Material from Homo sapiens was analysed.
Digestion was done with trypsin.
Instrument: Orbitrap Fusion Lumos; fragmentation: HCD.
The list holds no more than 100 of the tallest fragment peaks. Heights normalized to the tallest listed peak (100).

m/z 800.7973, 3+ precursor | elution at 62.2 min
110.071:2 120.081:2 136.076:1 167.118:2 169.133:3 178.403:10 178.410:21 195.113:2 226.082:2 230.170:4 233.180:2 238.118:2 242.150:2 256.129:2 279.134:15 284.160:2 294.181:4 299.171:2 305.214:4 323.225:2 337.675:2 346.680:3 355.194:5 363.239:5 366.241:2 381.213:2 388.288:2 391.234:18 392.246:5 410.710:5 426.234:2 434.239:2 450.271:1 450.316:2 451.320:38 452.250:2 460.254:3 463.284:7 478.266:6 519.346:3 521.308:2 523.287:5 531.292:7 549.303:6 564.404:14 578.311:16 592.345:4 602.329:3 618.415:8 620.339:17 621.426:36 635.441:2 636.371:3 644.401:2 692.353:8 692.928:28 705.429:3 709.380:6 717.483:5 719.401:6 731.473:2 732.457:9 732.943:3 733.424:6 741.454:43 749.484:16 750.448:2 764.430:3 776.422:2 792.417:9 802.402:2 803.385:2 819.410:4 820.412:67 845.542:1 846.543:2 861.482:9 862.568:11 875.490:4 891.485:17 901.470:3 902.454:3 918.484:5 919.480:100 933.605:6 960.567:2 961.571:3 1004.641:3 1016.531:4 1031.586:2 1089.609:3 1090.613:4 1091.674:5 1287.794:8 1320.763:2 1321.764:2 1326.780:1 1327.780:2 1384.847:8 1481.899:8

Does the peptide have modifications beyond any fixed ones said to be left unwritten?
Yes, it is modified: a TMTpro tag on the N-terminus and a TMTpro tag on K18.

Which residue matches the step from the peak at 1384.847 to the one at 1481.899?
The spacing of 97.052 matches proline (P), whose residue mass is 97.053.

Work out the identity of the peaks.
internal-PP-CO (167.118); internal-PP (195.113); internal-LQ (242.150); internal-PVS (284.160); internal-VPP (294.181); internal-LQG (299.171); cleaved tag (305.214); internal-PPVS (381.213); internal-VPPP (391.234); b(1) (392.246); internal-PVSAA (426.234); y(1) (451.320); internal-PPVSA (452.250); b(2) (463.284); internal-PPPVS (478.266); internal-PPVSAA (523.287); internal-PPPVSA (549.303); y(2) (564.404); b(3) (578.311); y(3) (621.426); y(10)(2+) (644.401); b(4) (692.353); y(11)(2+) (692.928); y(4)-H2O (731.473); y(4)-NH3 (732.457); y(12)-NH3(2+) (732.943); y(12)(2+) (741.454); y(4) (749.484); a(5) (792.417); b(5)-H2O (802.402); b(5)-NH3 (803.385); b(5) (820.412); y(5)-NH3 (845.542); y(5) (862.568); a(6) (891.485); b(6)-H2O (901.470); b(6)-NH3 (902.454); b(6) (919.480); y(6) (933.605); y(7) (1004.641); b(7) (1016.531); y(8) (1091.674); y(10) (1287.794); y(11) (1384.847); y(12) (1481.899)

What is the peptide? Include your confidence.
(+304.21)-SADNQVPPPVSAALQGIK(+304.21)
Certainty: 0.99
Other contenders: none in contention

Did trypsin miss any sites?
None were missed.